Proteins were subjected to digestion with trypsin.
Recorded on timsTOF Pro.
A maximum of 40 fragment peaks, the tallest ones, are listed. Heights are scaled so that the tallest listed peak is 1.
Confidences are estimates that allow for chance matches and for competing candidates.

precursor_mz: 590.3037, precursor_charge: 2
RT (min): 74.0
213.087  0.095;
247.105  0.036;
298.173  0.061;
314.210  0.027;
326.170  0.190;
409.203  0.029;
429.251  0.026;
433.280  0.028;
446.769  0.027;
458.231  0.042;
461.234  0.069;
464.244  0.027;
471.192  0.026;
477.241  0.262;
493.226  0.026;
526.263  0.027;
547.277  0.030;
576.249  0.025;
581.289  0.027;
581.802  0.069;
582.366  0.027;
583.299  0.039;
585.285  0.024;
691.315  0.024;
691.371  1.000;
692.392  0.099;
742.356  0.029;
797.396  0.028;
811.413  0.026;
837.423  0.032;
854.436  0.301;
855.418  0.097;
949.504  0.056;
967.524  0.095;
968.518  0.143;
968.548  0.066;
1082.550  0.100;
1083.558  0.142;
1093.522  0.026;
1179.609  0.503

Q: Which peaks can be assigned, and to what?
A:
b2	213.087
a3	298.173
b3	326.170
y4	477.241
internal DLYT	493.226
y6	691.371
y7	854.436
y8-18	949.504
y8	967.524
y9	1082.550

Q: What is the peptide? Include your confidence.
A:
1. PDLYTLTNSR [very strong, 99%]

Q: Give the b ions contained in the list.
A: b2 and b3.

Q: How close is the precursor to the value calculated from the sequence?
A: The theoretical m/z is 590.3039, which gives an error of -0.3 ppm.